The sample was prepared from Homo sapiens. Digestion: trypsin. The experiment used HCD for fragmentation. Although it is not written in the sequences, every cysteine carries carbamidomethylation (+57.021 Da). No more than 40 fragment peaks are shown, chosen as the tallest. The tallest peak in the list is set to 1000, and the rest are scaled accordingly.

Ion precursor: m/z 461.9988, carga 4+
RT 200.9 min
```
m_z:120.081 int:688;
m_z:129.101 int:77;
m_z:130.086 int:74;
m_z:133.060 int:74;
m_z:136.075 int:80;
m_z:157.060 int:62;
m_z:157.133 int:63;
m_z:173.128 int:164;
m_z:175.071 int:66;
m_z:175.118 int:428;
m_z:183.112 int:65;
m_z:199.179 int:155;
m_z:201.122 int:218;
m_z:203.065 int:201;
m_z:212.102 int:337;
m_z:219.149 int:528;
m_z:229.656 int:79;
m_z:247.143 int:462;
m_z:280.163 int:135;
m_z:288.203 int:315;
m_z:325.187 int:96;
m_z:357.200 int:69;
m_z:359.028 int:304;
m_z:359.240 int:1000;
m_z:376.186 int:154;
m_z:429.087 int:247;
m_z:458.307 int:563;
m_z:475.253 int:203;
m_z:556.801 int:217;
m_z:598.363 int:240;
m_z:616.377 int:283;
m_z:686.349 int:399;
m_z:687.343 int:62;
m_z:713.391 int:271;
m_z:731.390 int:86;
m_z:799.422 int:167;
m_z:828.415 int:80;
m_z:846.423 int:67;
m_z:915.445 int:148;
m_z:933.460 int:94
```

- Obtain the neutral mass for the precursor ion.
  Neutral mass = 4 × (m/z − 1.00728) = 1843.966 Da.

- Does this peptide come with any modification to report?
  None to report.

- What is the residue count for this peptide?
  It contains 17 residues.

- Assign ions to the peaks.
  y1 175.12
y2 288.20
y3 359.24
y4 458.31
y4^2+ 229.66
y6 616.38
y7 731.39
y8 846.42
y9 933.46
b2 247.14
b4 475.25
b6 686.35
b7 799.42
y6-H2O 598.36
y7-H2O 713.39
y7-H2O^2+ 357.20
y8-H2O 828.42
y9-H2O 915.45
a2 219.15
int LS-CO 173.13
int SD-CO 175.07
int LS-H2O 183.11
int LS 201.12
int SD 203.07
int PN 212.10
int PNI 325.19
int FLD 376.19
F immonium 120.08

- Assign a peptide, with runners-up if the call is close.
  VFLDPNILSDDGTVALR (99%)

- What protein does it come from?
  Prolyl endopeptidase (PREP, P48147), residues 112 to 128.

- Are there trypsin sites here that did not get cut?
  No missed cleavages.

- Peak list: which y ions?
  y1, y2, y3, y4, y6, y7, y8 and y9.

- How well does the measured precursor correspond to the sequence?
  A theoretical m/z of 461.9993 puts the error at -1.0 ppm.